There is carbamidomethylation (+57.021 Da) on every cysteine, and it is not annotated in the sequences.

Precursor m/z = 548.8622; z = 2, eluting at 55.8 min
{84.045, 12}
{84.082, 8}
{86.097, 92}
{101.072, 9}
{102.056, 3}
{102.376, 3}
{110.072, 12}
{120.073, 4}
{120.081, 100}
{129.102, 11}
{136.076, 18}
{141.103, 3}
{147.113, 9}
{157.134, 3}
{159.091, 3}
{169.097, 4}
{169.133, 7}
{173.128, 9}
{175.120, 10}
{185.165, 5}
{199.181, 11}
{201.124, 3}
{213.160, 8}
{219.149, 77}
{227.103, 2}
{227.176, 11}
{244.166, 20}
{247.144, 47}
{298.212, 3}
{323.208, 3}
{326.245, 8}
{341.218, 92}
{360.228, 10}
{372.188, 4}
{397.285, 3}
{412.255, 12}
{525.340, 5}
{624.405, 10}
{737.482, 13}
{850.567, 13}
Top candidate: FVILVLAPPK
Certainty: very strong
Modified residues: none
Theoretical neutral mass: 1095.7056 Da
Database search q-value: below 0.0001
Measured neutral mass: 1095.710 Da
Order not fixed by the main ion series: F1-V2
Ion assignments: 84.08 (immonium K-NH3) | 86.10 (immonium L/I) | 120.08 (immonium F) | 129.10 (y1-H2O) | 141.10 (int AP-CO) | 147.11 (y1) | 169.10 (int AP) | 185.17 (int VI-CO) | 199.18 (int IL-CO) | 213.16 (int VI) | 219.15 (a2) | 227.18 (int IL) | 244.17 (y2) | 247.14 (b2) | 323.21 (y3-H2O) | 326.25 (int VIL) | 341.22 (y3) | 360.23 (b3) | 412.26 (y4) | 525.34 (y5) | 624.41 (y6) | 850.57 (y8)

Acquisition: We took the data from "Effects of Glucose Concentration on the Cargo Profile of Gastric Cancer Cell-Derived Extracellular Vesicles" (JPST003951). Species sampled: Mus musculus. Experimental condition: strain: GAN-KP gastric cancer cells; material: extracellular vesicles from conditioned medium. Digestion was done with trypsin. Measurements were performed with Q Exactive as the instrument.